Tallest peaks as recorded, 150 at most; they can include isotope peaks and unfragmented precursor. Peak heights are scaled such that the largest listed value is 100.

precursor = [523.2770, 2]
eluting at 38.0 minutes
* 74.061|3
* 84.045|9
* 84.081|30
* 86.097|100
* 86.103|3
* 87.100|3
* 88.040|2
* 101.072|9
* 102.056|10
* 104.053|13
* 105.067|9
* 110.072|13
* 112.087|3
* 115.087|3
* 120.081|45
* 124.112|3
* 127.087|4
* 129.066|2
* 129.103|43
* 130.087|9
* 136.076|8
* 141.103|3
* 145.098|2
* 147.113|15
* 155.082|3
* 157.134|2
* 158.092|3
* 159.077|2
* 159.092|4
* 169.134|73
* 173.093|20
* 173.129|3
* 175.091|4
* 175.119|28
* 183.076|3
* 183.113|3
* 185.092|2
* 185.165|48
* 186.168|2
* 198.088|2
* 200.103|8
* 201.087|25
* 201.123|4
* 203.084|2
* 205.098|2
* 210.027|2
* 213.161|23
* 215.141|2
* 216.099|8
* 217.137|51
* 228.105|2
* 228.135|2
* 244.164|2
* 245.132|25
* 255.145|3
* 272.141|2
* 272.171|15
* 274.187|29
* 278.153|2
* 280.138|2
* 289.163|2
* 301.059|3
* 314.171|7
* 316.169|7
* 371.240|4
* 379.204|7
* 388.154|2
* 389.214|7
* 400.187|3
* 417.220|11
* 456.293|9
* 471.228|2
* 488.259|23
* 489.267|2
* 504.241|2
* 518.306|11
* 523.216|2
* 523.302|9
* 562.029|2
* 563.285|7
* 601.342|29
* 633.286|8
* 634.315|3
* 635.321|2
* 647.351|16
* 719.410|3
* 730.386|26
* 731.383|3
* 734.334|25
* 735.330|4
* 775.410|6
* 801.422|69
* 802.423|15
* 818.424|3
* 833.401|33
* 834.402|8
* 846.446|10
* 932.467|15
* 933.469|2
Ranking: {"LVVTEDDVR": "strong"}
Chemical formula: C44H76N12O17 | Calculated mass: 1044.5451 Da | Precursor mass error: -5.4 ppm | Bonds covered: 8 of 8 | From protein: Selenide, water dikinase (DPMN_121294, A0A9D4GMZ0) | Protein positions: 159-167 | Residues whose order the peaks leave open: none
Interpreted peaks:
immonium T 74.061
immonium E-H2O 84.045
immonium L/I 86.097
immonium L/I isotope 87.100
immonium D 88.040
immonium E 102.056
immonium R-NH3 112.087
y1-NH3 158.092
y1 175.119
a2 185.165
a2 isotope 186.168
b2 213.161
y2 274.187
y3 389.214
y4 504.241
y5 633.286
y6 734.334
y7 833.401
y7 isotope 834.402
y8 932.467
y8 isotope 933.469

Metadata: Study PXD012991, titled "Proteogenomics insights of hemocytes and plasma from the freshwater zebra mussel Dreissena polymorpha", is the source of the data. Taxonomy: Dreissena polymorpha. Digestion: trypsin. Note that the instrument was Q Exactive.